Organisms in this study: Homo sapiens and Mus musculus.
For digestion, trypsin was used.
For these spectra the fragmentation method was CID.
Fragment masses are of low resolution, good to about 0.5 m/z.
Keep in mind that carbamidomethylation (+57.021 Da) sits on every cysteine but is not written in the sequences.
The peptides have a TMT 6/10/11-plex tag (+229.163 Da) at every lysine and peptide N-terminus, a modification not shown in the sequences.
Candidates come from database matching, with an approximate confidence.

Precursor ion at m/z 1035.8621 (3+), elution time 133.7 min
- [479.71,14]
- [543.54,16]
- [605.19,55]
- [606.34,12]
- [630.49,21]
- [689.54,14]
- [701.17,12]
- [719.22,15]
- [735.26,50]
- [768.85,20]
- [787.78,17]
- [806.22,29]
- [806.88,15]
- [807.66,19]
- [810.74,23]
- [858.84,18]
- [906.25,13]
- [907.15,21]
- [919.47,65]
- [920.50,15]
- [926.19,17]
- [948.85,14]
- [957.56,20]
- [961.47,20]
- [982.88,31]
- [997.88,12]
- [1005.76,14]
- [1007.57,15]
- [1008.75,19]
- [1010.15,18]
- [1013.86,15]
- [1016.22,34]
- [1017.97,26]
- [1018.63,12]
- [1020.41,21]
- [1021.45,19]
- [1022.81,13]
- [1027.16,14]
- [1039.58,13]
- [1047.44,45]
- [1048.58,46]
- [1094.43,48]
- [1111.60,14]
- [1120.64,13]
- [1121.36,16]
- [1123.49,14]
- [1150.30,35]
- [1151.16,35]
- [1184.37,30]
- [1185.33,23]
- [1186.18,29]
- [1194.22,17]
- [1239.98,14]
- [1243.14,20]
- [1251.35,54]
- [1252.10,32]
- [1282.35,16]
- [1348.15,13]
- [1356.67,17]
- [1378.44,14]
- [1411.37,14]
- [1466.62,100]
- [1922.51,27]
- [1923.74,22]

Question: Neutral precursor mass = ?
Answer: Neutral mass = 3 × (m/z − 1.00728) = 3104.564 Da.

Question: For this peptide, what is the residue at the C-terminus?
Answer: Arginine [R].

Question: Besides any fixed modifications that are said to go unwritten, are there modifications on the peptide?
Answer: Modifications to report: none.

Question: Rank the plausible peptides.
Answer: {"SLLSAQQYQEMEGNLHQLSNPLGYR": "strong, 90%", "SLLSAQQYQEMEGNLHQLSNPIGYR": "very weak, 10%"}

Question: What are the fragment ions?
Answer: 605.19 y5+ | 606.34 y5+ isotope | 701.17 b5+ or y6-H2O+ | 719.22 y6+ | 735.26 y13++ | 806.22 y7+ | 919.47 y8+ | 920.50 y8+ isotope | 957.56 b7+ | 961.47 b15++ | 1047.44 y9+ | 1094.43 b17++ | 1120.64 b8+ | 1150.30 b18++ | 1184.37 y10+ | 1185.33 y10+ isotope | 1194.22 b19++ or y20-H2O++ | 1251.35 b20++ | 1282.35 y22++ | 1356.67 b22++ | 1466.62 b24++

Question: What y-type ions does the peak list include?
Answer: y5, y6, y7, y8, y9, y10, y13 and y22.

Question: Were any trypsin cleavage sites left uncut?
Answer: No missed sites.